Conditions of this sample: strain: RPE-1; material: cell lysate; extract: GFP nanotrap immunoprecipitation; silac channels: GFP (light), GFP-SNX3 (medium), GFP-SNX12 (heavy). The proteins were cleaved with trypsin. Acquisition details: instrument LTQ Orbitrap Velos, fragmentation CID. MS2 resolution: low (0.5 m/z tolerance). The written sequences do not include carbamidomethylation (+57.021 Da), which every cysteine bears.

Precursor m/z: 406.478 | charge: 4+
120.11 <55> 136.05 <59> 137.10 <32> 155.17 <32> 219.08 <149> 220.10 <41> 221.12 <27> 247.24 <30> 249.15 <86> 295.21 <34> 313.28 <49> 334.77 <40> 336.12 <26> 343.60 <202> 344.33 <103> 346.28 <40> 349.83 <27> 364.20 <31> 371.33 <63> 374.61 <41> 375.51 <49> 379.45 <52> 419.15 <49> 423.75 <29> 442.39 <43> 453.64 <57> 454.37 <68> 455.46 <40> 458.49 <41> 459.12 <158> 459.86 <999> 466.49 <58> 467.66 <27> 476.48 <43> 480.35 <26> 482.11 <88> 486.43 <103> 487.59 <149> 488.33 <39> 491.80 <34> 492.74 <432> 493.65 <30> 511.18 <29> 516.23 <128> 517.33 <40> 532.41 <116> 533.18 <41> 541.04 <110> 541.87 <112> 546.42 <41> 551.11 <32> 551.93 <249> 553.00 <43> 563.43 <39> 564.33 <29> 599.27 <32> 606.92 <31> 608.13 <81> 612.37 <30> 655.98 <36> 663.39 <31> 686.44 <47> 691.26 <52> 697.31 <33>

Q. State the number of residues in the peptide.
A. A total of 12 residues.

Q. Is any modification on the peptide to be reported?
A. Yes. Modification(s): a SILAC label on K4, a SILAC label on K11 and a heavy SILAC label on R12.

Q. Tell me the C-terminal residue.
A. The residue is arginine (R).

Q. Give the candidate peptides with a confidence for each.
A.
1) FVYK[+4.0251]EEHPFEK[+4.0251]R[+6.0201] - 99%

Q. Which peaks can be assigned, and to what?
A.
imm(Y): 136.05
a2: 219.08
b2: 247.24
y2: 313.28
y3: 442.39
y10 3+: 459.86
y11 3+: 492.74
y8-H2O 2+: 532.41
y8 2+: 541.04
y5: 686.44

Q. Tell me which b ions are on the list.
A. b2.

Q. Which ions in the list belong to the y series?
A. y2, y3, y5, y8, y10 and y11.

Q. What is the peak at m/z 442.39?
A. m/z 442.39, ion y3, the last 3 residues (EKR), charge 1+.

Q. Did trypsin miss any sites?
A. Count: 0.